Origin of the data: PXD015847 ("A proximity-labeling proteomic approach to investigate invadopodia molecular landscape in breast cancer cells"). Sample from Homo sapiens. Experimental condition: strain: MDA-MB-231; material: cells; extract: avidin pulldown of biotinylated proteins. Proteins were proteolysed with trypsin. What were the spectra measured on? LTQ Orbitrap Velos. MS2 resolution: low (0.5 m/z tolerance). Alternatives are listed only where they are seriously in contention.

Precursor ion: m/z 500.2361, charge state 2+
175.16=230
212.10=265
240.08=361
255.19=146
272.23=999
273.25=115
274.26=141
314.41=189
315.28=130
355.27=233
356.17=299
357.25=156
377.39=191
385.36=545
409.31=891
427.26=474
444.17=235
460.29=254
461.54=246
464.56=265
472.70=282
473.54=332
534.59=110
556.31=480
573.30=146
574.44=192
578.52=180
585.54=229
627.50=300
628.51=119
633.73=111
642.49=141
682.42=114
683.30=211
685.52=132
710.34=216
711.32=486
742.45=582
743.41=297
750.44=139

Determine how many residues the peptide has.
8 amino acid residues.

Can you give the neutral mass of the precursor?
998.458 Da, where the mass equals 2 times (m/z − 1.00728).

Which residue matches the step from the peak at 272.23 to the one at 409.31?
A difference of 137.08 is observed; it matches histidine (H), residue mass 137.06.

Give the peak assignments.
175.16 → y1 +R
272.23 → y2 +P
409.31 → y3 +H
556.31 → y4 +F
627.50 → y5 +A
314.41 → y5^2
742.45 → y6 +D
444.17 → b4
255.19 → y2-NH3
240.08 → b2-H2O
355.27 → b3-H2O
356.17 → b3-NH3
573.30 → b5-H2O
710.34 → b6-H2O
711.32 → b6-NH3
628.51 → y5 M+1
743.41 → y6 M+1

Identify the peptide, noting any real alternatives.
QEDAFHPR
Probability: 99%

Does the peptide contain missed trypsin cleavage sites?
No, none.

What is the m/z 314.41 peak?
m/z 314.41 corresponds to y5^2, i.e. the last 5 residues (AFHPR), charge 2+.

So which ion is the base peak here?
The annotation at m/z 272.23 is y2, which stands for the last 2 residues (PR), charge 1+.